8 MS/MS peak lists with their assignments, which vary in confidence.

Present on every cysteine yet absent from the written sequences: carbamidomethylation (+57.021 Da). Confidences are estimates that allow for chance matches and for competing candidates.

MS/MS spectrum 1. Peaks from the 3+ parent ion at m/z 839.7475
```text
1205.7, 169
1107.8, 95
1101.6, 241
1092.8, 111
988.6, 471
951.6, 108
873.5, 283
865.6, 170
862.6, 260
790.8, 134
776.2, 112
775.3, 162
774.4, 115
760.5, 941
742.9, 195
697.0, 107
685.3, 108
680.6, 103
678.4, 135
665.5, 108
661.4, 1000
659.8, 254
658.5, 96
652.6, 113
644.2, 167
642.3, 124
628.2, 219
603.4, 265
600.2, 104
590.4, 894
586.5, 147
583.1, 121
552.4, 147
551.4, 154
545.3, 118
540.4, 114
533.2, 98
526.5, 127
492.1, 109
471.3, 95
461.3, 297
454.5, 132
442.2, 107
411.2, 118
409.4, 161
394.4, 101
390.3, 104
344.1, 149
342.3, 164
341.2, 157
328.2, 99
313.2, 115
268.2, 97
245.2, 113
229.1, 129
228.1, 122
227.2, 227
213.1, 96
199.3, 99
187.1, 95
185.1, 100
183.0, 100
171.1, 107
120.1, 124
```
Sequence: S(ph)ASLLS(ph)LQTELLLDLVAEAQSR
Posterior probability: 0.30
Not ruled out: SAS(ph)LLS(ph)LQTELLLDLVAEAQSR - 0.25; SAS(ph)LLSLQT(ph)ELLLDLVAEAQSR - 0.20; S(ph)ASLLSLQT(ph)ELLLDLVAEAQSR - 0.15
These differ only in where the modification sits.
Annotated peaks (first sequence): 245.2 [y2-NH3] | 341.2 [b4-H3PO4] | 390.3 [y3] | 411.2 [a4] | 461.3 [y4] | 551.4 [y10²⁺] | 590.4 [y5] | 603.4 [b11-H3PO4²⁺] | 652.6 [b11²⁺] | 659.8 [b12-H3PO4²⁺] | 661.4 [y6] | 760.5 [y7] | 873.5 [y8] | 988.6 [y9] | 1101.6 [y10]

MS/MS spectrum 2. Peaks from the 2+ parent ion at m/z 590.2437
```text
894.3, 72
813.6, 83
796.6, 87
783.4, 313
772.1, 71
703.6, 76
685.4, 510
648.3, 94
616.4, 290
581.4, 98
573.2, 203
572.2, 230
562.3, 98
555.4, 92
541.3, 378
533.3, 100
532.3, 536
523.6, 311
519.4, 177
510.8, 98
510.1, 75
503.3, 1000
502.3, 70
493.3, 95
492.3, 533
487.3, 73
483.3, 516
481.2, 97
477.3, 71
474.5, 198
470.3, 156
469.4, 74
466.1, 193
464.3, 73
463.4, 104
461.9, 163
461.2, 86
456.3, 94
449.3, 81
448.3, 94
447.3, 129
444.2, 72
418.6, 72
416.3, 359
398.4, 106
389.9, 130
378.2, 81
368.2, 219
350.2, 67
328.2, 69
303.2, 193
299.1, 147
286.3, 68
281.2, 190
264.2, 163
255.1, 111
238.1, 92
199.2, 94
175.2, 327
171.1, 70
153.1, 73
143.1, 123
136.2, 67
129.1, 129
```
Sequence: S(ph)TQS(ph)LSLQR
Posterior probability: 0.70
Not ruled out: ST(ph)QS(ph)LSLQR - 0.30
These differ only in where the modification sits.
Annotated peaks (first sequence): 171.1 [b2-H3PO4] | 175.2 [y1] | 299.1 [b3-H3PO4] | 303.2 [y2] | 398.4 [y3-H2O] | 416.3 [y3] | 456.3 [y7²⁺] | 466.1 [b4-H3PO4] | 503.3 [y4] | 541.3 [parent-H3PO4²⁺] | 581.4 [parent-H2O²⁺] | 616.4 [y5] | 685.4 [y6-H3PO4] | 783.4 [y6] | 894.3 [y7-NH3]

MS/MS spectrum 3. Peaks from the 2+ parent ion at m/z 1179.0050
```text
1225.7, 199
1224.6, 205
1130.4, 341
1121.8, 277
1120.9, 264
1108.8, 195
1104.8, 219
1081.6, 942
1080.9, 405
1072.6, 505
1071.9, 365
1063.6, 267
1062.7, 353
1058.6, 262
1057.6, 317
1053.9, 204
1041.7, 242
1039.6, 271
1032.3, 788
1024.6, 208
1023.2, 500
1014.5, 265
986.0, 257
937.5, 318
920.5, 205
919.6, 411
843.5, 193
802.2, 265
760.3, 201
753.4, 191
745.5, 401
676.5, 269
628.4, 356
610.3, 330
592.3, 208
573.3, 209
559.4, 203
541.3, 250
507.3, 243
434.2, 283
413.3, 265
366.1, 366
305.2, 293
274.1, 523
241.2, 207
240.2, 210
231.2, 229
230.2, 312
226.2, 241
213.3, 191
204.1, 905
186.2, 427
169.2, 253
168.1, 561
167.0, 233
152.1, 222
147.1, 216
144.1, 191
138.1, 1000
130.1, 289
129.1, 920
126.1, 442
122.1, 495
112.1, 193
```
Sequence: EAETKS(ph)PLVS(ph)PSKS(ph)LEEGTK
Posterior probability: 0.70
Not ruled out: EAETKS(ph)PLVSPS(ph)KS(ph)LEEGTK - 0.15; EAETKS(ph)PLVS(ph)PS(ph)KSLEEGTK - 0.10
These differ only in where the modification sits.
Annotated peaks (first sequence): 129.1 [y1-H2O] | 147.1 [y1] | 305.2 [y3] | 413.3 [b4-H2O] | 434.2 [y4] | 541.3 [b5-H2O] | 559.4 [b5] | 628.4 [b6-H3PO4] | 676.5 [y6] | 745.5 [y7-H3PO4] | 843.5 [y7] | 937.5 [b9-H3PO4] | 1014.5 [y17²⁺] | 1057.6 [y10-H3PO4] | 1130.4 [parent-H3PO4²⁺] | 1224.6 [y11-H3PO4] | 1225.7 [y11-H3PO4 iso1]

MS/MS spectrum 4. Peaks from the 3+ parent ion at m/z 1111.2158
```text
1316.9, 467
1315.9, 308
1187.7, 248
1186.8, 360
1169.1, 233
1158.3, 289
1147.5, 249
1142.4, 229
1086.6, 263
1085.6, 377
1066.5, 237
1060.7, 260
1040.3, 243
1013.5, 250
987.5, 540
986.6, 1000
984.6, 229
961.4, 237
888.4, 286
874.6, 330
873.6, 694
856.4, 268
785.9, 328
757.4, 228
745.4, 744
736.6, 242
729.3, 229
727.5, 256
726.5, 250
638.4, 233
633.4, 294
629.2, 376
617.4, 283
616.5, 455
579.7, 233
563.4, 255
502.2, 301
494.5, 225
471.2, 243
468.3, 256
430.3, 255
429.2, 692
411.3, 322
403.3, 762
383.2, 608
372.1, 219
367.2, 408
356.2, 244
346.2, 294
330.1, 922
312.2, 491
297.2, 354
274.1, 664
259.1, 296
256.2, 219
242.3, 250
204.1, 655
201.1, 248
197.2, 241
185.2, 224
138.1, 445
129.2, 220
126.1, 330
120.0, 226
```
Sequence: unknown

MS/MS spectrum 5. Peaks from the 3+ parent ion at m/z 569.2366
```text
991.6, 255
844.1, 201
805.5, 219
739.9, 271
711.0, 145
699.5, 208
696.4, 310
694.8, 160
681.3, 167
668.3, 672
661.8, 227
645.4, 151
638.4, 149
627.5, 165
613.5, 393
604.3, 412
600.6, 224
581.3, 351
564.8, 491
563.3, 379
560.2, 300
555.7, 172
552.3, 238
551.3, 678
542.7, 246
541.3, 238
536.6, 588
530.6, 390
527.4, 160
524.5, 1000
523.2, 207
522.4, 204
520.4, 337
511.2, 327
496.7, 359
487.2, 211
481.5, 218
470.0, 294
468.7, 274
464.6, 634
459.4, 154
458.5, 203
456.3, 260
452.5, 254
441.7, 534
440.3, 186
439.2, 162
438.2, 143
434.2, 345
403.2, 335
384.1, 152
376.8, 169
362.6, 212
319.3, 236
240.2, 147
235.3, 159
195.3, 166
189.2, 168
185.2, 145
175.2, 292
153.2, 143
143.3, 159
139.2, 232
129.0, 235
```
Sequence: ESS(ph)PPHSVHSFSGDR
Posterior probability: 0.80
Not ruled out: ES(ph)SPPHSVHSFSGDR - 0.15
These differ only in where the modification sits.
Annotated peaks (first sequence): 175.2 [y1] | 384.1 [b3] | 403.2 [y7²⁺] | 434.2 [y4] | 441.7 [y12³⁺] | 496.7 [y9²⁺] | 536.6 [parent-H3PO4³⁺] | 560.2 [b5-H2O] | 564.8 [y10²⁺] | 581.3 [y5] | 613.5 [y11²⁺] | 661.8 [y12²⁺] | 668.3 [y6] | 696.4 [y13-H3PO4²⁺] | 739.9 [y14-H3PO4²⁺] | 805.5 [y7] | 991.6 [y9]

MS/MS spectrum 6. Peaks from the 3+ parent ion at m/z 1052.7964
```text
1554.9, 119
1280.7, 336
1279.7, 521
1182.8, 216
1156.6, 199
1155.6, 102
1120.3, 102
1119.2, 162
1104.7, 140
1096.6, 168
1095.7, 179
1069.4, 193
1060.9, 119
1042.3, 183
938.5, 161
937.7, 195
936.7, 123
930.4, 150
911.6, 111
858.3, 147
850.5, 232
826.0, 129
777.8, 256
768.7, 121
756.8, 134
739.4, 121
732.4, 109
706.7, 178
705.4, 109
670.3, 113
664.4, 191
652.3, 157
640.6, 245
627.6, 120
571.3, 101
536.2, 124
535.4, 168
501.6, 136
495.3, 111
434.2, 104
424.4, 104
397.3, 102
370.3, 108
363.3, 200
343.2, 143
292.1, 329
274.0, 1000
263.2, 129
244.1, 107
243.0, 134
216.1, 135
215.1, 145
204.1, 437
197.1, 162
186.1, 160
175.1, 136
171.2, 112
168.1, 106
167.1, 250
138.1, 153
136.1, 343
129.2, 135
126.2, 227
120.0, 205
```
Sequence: unidentified

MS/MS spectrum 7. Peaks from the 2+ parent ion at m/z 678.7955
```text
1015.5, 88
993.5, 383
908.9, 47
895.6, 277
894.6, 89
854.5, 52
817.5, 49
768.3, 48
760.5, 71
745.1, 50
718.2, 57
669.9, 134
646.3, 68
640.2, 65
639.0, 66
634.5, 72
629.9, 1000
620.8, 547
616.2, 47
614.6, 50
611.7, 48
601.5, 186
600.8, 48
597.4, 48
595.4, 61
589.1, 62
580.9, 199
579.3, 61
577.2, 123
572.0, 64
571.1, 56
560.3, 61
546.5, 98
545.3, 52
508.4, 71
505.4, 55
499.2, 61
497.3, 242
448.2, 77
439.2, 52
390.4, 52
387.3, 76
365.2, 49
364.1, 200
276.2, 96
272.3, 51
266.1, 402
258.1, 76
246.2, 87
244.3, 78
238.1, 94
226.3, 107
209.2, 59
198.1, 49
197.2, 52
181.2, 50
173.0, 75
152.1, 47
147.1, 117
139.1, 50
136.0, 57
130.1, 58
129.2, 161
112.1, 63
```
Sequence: QET(ph)AEKWQEK
Posterior probability: 0.95
Modifications: phosphorylation on T3 | Backbone bonds with an ion: 4 of 9
Annotated peaks: 129.2 [y1-H2O] | 147.1 [y1] | 276.2 [y2] | 439.2 [b3] | 629.9 [parent-H3PO4²⁺] | 669.9 [parent-H2O²⁺] | 718.2 [y5]

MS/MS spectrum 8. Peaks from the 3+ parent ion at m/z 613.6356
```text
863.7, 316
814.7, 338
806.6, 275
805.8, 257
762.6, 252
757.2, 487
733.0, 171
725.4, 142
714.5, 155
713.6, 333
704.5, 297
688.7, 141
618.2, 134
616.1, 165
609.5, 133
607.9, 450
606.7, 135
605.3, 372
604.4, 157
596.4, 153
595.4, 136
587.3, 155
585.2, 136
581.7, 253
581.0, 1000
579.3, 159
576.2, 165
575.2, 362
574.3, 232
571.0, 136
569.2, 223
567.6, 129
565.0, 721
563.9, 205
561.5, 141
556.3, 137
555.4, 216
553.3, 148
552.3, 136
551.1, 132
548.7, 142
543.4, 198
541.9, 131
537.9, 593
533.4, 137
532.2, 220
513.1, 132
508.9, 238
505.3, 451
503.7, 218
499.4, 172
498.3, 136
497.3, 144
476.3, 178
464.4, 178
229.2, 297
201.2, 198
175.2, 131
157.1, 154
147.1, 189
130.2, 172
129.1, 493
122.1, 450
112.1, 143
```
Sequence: LDSPSRS(ph)PSKVEVTEK
Posterior probability: 0.50
Not ruled out: LDS(ph)PSRSPSKVEVTEK - 0.20; LDSPS(ph)RSPSKVEVTEK - 0.15; LDSPSRSPS(ph)KVEVTEK - 0.10
These differ only in where the modification sits.
Annotated peaks (first sequence): 129.1 [y1-H2O] | 147.1 [y1] | 201.2 [a2] | 229.2 [b2] | 476.3 [y4] | 508.9 [y9²⁺ or y13³⁺] | 537.9 [y14³⁺] | 565.0 [b15³⁺] | 581.0 [parent-H3PO4³⁺] | 587.3 [y5-H2O] | 605.3 [y5] | 607.9 [parent-H2O³⁺] | 618.2 [b11²⁺] | 704.5 [y6] | 713.6 [y13-H3PO4²⁺ or y12²⁺] | 725.4 [b7-H3PO4] | 757.2 [y14-H3PO4²⁺] | 762.6 [y13²⁺] | 814.7 [y15-H3PO4²⁺] | 863.7 [y15²⁺]

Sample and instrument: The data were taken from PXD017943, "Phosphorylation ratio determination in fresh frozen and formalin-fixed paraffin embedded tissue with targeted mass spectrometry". The origin of the sample is Homo sapiens. Analysis was carried out on Orbitrap Fusion Lumos. Expect fragment mass errors of up to 0.5 m/z.